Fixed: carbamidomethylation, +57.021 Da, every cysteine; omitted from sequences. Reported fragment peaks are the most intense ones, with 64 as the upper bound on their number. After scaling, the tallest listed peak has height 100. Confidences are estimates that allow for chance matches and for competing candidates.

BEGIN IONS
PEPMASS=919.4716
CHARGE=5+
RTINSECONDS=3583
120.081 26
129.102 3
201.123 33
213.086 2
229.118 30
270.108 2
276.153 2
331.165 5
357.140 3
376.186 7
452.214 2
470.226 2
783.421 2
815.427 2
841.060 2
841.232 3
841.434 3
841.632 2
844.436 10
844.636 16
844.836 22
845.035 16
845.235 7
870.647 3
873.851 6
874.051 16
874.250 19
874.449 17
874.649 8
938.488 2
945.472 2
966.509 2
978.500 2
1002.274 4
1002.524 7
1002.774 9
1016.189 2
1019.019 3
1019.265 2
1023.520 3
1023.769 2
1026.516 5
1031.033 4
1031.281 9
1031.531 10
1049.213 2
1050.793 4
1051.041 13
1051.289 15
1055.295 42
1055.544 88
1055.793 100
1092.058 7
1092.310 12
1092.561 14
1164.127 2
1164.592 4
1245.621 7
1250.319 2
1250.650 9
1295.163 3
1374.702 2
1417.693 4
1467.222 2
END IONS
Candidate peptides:
  DLFPDGSISSSTKLVLVNMVYFKGQWDREFKKENTKEEK | very likely, 90%
Mods: none; Monoisotopic mass: 4592.3261 Da; Share of listed intensity explained: 40%; From protein: Serpin B13 (SERPINB13, Q9UIV8); Taxon: Homo sapiens; Residues the ladder does not order: D1-L2, P4-I8, S9-L14, N18-M19, Y21-K23, G24-D27, R28-E37, E38-K39
Ions assigned: 120.081: F immonium, 129.102: y_1-H2O, 201.123: a_2, 229.118: b_2, 276.153: y_2, 376.186: b_3, 783.421: y_12++, 844.436: y_36^5, 844.636: y_36^5 isotope, 844.836: y_36^5 2nd isotope, 845.035: y_36^5 3rd isotope, 873.851: y_37^5, 874.051: y_37^5 isotope, 874.250: y_37^5 2nd isotope, 874.449: y_37^5 3rd isotope, 945.472: y_22+++, 978.500: y_23+++, 1016.189: y_24+++, 1026.516: y_16++, 1049.213: y_25+++, 1245.621: y_19++, 1250.319: y_31+++, 1250.650: y_31+++ isotope, 1295.163: y_20++, 1417.693: y_22++, 1467.222: y_23++

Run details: The sample analysed here came from Homo sapiens. Peptides were generated by digestion with trypsin. Fragmented using HCD.